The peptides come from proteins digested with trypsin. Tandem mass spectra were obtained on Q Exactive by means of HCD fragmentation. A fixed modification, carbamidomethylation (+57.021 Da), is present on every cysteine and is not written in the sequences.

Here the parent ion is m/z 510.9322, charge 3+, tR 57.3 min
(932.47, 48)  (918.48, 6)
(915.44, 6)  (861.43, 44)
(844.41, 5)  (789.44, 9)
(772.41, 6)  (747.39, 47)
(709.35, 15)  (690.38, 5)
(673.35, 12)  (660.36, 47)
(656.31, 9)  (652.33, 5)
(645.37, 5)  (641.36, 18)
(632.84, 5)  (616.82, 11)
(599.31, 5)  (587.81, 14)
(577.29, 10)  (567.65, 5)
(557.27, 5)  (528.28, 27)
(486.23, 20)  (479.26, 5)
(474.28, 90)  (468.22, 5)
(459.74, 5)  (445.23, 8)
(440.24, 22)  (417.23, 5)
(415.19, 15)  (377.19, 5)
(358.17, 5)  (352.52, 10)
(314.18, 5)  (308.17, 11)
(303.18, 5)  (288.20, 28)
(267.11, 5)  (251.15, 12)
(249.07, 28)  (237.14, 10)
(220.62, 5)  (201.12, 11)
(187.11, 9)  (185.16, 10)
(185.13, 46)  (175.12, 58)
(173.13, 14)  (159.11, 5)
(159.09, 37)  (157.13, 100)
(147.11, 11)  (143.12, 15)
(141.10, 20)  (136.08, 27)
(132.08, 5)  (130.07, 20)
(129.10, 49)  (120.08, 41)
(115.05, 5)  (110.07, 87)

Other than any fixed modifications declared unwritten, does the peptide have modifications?
Yes. Modification(s): a diglycine remnant of ubiquitin on K5.

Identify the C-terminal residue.
R, arginine.

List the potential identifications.
LAGDK[GG]ANSWWLR
Estimated probability: 99%

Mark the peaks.
157.13 a2 | 159.09 W immonium | 175.12 y1 | 185.13 b2 | 288.20 y2 | 314.18 int K[GG]A | 358.17 int DK[GG] | 415.19 int GDK[GG] | 474.28 y3 | 486.23 int AGDK[GG] | 587.81 y8++ | 599.31 b5 | 660.36 y4 | 709.35 y11++ | 747.39 y5 | 844.41 y6-NH3 | 861.43 y6 | 915.44 y7-NH3 | 932.47 y7
Another precursor seems to contribute: AVHHVLDVIHEVLHHQR, 4+, precursor 510.53. Ions: 303.18 y2 | 308.17 b3 | 440.24 y3 | 577.29 y4 | 690.38 y5 | 772.41 b7